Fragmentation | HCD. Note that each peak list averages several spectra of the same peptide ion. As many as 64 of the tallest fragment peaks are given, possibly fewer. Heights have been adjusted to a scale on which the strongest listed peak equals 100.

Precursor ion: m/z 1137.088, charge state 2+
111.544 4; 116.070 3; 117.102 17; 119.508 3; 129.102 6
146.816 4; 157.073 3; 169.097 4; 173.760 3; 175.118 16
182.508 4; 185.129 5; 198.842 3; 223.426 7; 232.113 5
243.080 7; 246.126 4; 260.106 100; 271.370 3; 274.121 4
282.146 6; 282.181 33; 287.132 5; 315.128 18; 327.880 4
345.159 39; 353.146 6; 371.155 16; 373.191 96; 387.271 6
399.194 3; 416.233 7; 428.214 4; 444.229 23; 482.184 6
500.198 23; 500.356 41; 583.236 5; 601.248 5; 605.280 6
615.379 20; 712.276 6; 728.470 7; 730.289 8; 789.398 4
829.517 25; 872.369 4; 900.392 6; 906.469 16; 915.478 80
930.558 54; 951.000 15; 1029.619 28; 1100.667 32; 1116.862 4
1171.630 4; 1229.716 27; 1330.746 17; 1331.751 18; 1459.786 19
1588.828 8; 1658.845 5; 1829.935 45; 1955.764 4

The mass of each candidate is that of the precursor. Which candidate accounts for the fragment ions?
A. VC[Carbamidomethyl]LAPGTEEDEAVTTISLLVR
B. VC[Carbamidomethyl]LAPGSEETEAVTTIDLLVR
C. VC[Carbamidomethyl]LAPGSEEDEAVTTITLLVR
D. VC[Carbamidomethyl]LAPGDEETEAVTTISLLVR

B
Counting the matched b and y ions gives 9 for A, 19 for B, 12 for C and 9 for D.

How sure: 99%
Fragment assignments: int. AP = 169.097, y1 = 175.118, int. LA = 185.129, a2 = 232.113, int. C[Carbamidomethyl]L-CO = 246.126, b2 = 260.106, int. C[Carbamidomethyl]L = 274.121, int. LAP = 282.181, int. C[Carbamidomethyl]LA = 345.159, int. PGSE = 371.155, b3 = 373.191, y3 = 387.271, a4 = 416.233, b4 = 444.229, int. PGSEE = 500.198, y4 = 500.356, int. PGSEET = 601.248, y5 = 615.379, y6 = 728.470, y7 = 829.517, y17-H2O^2 = 906.469, y17^2 = 915.478, y8 = 930.558, y18^2 = 951.000, y9 = 1029.619, y10 = 1100.667, y11 = 1229.716, y12 = 1330.746, y12 13C = 1331.751, y13 = 1459.786, y14 = 1588.828, y17 = 1829.935